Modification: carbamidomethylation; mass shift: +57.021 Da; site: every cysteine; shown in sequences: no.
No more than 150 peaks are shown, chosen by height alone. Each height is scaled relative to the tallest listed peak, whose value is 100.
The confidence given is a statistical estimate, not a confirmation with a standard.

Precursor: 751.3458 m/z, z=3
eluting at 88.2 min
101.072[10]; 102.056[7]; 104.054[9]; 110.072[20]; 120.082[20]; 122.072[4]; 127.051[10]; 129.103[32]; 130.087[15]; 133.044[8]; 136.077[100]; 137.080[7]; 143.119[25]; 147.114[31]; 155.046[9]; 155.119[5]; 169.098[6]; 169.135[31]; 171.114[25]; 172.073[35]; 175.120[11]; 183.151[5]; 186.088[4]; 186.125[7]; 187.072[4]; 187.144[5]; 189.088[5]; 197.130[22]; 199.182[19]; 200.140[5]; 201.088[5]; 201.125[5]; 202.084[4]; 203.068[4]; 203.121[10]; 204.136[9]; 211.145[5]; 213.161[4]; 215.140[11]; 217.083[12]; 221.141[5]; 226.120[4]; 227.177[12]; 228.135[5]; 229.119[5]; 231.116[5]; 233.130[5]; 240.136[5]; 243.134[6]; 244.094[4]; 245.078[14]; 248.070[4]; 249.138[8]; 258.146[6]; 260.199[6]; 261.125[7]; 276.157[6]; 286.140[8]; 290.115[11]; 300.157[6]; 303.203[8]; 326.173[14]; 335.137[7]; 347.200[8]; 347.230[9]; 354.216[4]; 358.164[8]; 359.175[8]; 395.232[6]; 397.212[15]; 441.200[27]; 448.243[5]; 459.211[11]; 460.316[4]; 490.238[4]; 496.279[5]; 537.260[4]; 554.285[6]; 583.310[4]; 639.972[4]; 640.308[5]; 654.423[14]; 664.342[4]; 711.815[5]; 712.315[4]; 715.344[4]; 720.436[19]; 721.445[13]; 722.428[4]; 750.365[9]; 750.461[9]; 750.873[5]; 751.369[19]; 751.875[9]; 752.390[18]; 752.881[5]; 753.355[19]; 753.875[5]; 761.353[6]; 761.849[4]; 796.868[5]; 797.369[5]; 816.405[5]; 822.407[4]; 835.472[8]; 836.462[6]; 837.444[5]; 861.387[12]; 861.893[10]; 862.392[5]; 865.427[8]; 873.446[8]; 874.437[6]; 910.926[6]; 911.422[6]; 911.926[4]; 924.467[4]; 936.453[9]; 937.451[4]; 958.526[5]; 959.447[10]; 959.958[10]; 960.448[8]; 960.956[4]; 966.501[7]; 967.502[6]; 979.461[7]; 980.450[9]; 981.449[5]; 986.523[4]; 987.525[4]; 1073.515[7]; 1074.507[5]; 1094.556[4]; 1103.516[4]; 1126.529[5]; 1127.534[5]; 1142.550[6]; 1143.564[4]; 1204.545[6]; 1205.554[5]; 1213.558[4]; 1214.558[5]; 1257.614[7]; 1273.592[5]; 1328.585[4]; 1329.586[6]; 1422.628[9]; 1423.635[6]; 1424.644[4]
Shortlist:
1) GNYPVEAVSMMHNTCLTAEK, probability 99%
Calculated monoisotopic mass: 2251.0072 Da; Backbone bonds with an ion: 15 of 19; Protein match: Pyruvate kinase (CDC19, P46614); Organism: Candida albicans; Precursor neutral mass: 2251.016 Da; Residues the ladder does not order: G1-N2, S9-M10, T14-L16
Peak assignments: 136.077 -> imm. Y | 172.073 -> b2+ | 129.103 -> y1-H2O+ | 147.114 -> y1+ | 110.072 -> imm. H | 397.212 -> internal-PVEA | 130.087 -> y1-NH3+ | 326.173 -> internal-PVE | 861.387 -> y15++ | 959.447 -> y17++ | 861.893 -> y15++ iso1 | 104.054 -> imm. M | 155.046 -> b2-NH3+ | 1422.628 -> y12+ | 936.453 -> y8+ | 133.044 -> imm. C(cam) | 347.200 -> y3+ | 335.137 -> b3+ | 1073.515 -> y9+ | 137.080 -> imm. Y iso1 | 102.056 -> imm. E | 910.926 -> y16++ | 761.353 -> y13++ | 300.157 -> internal-VEA | 1423.635 -> y12+ iso1 | 1204.545 -> y10+ | 258.146 -> y2-H2O+ | 276.157 -> y2+ | 911.422 -> y16++ iso1 | 711.815 -> y12++ | 796.868 -> y14++ | 862.392 -> y15++ iso2 | 797.369 -> y14++ iso1 | 640.308 -> y17+++ iso1 | 1205.554 -> y10+ iso1 | 496.279 -> internal-PVEAV | 448.243 -> y4+ | 937.451 -> y8+ iso1 | 639.972 -> y17+++ | 712.315 -> y12++ iso1 | 822.407 -> y7+ | 1424.644 -> y12+ iso2 | 537.260 -> y9++ | 583.310 -> internal-PVEAVS | 761.849 -> y13++ iso1 | 911.926 -> y16++ iso2

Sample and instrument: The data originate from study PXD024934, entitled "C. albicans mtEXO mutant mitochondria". Sample: Candida albicans. Sample details: material: isolated mitochondria; extract: FASP trypsin digest. Peptides were generated by digestion with trypsin. The mass spectrometer used was LTQ Orbitrap Elite, with HCD as the fragmentation method.